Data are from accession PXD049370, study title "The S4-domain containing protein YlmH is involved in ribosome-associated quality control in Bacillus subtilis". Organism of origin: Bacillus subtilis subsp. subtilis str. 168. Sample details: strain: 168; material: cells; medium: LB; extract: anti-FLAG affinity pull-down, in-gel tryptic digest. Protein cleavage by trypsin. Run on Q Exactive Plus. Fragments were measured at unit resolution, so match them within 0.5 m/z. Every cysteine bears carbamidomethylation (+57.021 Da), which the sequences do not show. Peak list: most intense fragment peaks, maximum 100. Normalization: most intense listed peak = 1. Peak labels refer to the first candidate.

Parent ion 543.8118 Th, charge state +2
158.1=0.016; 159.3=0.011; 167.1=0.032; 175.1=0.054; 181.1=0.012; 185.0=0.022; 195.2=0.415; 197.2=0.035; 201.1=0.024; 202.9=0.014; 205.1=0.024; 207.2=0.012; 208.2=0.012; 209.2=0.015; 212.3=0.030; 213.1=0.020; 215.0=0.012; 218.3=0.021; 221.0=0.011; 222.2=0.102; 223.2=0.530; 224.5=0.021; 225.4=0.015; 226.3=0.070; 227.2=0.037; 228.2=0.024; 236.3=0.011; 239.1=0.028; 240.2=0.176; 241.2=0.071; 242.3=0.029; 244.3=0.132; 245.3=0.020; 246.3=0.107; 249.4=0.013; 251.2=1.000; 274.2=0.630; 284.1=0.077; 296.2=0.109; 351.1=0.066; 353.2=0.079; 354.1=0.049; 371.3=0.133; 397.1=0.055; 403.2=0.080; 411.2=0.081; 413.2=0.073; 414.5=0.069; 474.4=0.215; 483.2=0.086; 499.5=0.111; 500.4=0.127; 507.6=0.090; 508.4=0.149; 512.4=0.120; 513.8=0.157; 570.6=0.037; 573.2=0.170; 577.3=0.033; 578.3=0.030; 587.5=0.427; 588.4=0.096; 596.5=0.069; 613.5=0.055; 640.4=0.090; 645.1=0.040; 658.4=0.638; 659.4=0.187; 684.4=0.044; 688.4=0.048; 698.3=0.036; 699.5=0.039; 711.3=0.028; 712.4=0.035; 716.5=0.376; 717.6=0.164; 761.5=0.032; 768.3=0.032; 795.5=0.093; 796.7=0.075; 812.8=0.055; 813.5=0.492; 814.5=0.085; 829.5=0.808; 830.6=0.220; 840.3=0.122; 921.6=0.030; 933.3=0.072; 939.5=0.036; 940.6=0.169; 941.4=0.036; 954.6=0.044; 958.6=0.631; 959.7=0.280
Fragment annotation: 175.1 [y1 +R], 274.2 [y2 +V], 403.2 [y3 +E], 474.4 [y4 +A], 587.5 [y5 +L], 716.5 [y6 +E], 829.5 [y7 +I], 958.6 [y8 +E], 371.3 [b3 +KEI], 500.4 [b4 +E], 613.5 [b5 +L], 684.4 [b6 +A], 813.5 [b7 +E], 698.3 [y6-H2O], 699.5 [y6-NH3], 940.6 [y8-H2O], 240.2 [b2-H2O], 353.2 [b3-H2O], 483.2 [b4-NH3], 795.5 [b7-H2O], 588.4 [y5 iso1], 717.6 [y6 iso1], 814.5 [b7 iso1], 830.6 [y7 iso1], 959.7 [y8 iso1]
Putative peptide: KEIELAEVR
Conf.: very strong
PTMs: none
Monoisotopic mass: 1085.6081 Da
Mass error: +0.9 ppm
Share of listed intensity explained: 48%
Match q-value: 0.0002
Protein's organism: Bacillus subtilis
Precursor neutral mass: 1085.609 Da
Stretches of unproven order: none